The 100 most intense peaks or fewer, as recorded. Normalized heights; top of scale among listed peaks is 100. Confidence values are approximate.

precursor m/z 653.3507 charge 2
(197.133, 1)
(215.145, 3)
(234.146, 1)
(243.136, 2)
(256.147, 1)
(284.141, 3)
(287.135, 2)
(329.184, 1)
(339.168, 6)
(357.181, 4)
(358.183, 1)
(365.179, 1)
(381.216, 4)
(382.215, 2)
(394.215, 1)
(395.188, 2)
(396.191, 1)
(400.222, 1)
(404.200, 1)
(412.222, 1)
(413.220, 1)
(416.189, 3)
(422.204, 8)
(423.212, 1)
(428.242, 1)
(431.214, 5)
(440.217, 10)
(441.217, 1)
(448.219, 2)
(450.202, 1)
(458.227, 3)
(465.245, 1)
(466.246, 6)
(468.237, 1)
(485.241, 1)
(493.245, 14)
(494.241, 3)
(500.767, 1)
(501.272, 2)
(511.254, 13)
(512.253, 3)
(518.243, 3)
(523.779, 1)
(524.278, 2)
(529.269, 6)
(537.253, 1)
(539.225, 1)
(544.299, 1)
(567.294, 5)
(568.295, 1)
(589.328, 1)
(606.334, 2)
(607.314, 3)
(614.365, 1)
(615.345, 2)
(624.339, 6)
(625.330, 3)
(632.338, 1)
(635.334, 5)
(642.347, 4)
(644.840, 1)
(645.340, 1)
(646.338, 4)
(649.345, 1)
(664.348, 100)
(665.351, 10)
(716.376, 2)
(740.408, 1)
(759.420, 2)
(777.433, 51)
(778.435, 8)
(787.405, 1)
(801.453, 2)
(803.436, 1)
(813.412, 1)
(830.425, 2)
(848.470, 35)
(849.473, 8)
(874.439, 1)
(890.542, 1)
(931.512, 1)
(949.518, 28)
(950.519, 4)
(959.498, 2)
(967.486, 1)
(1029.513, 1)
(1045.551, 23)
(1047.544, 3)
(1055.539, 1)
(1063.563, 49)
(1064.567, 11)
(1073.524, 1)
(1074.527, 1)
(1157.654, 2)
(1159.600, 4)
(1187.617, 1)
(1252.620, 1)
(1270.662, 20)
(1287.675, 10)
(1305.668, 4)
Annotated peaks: 234.146: y2 +SK, 381.216: y3 +F, 567.294: y4 +W, 664.348: y5 +P, 777.433: y6 +L, 848.470: y7 +A, 949.518: y8 +T, 1063.563: y9 +N, 243.136: b2 +EI, 357.181: b3 +N, 458.227: b4 +T, 529.269: b5 +A, 642.347: b6 +L, 646.338: y5-H2O, 759.420: y6-H2O, 931.512: y8-H2O, 1045.551: y9-H2O, 523.779: y9-NH3 2+, 339.168: b3-H2O, 440.217: b4-H2O, 511.254: b5-H2O, 624.339: b6-H2O, 625.330: b6-NH3, 329.184: a3, 501.272: a5, 644.840: precursor-NH3 2+, 256.147: internal PW-CO, 284.141: internal PW, 287.135: internal NTA, 400.222: internal INTA, 518.243: internal PWFS, 358.183: b3 M+1, 441.217: b4-H2O M+1, 512.253: b5-H2O M+1, 568.295: y4 M+1, 665.351: y5 M+1, 778.435: y6 M+1, 849.473: y7 M+1, 950.519: y8 M+1, 1064.567: y9 M+1
Assignment: EINTALPWFSK, probability 99%
Modifications: none
Mass error: +7.9 ppm
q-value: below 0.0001
Measured neutral mass: 1304.687 Da
Order taken from the database: E1-I2, S10-K11

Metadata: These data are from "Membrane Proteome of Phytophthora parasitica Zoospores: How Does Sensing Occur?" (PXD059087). Sample origin: Phytophthora nicotianae. Enzyme used for proteolysis: trypsin. Which instrument? timsTOF Pro.